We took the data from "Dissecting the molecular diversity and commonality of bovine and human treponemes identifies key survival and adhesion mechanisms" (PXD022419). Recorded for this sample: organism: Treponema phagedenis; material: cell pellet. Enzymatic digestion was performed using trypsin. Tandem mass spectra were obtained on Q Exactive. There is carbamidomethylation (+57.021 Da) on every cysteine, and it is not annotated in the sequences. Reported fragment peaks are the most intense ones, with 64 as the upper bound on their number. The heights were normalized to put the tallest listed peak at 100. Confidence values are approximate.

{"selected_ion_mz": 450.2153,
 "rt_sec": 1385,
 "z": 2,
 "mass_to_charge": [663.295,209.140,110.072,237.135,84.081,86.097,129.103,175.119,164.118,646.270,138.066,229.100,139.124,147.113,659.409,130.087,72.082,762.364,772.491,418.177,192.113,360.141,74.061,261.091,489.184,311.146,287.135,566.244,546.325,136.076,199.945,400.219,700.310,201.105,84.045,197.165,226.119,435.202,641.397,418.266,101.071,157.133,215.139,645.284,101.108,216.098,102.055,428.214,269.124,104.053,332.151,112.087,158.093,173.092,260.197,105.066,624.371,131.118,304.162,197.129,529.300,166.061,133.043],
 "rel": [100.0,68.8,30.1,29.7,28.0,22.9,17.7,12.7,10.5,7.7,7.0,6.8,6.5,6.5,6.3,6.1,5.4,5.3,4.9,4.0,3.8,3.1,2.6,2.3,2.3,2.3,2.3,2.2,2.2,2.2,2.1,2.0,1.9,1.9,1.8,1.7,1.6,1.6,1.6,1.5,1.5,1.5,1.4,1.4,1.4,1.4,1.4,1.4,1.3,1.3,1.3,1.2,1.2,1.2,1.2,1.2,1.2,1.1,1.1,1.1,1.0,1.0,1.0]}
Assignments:
mz,ion
72.082,imm. V
84.045,imm. E-H2O
102.055,imm. E
104.053,imm. M
110.072,imm. H
112.087,imm. R-NH3
158.093,y1-NH3
175.119,y1
197.129,int. VP
201.105,int. PM-CO
209.140,a2
229.100,int. PM
237.135,b2
261.091,int. ME
287.135,y2-NH3
304.162,y2
332.151,y5++
360.141,int. PMM
418.177,y3-NH3
435.202,y3
489.184,int. PMME
566.244,y4
645.284,y5-H2O
646.270,y5-NH3
663.295,y5
762.364,y6
Top candidate: HVPMMER 0.99
Calculated monoisotopic mass: 898.4153 Da
Precursor mass error: +0.8 ppm
Intensity explained: 65%
Observed mass: 898.416 Da
Further peaks fit a co-eluting peptide: KLIQSAIK, charge 2, m/z 450.80; its peaks: y1 147.113, y2 260.197, y4 418.266, y5 546.325, b6 641.397, y6 659.409, y7 772.491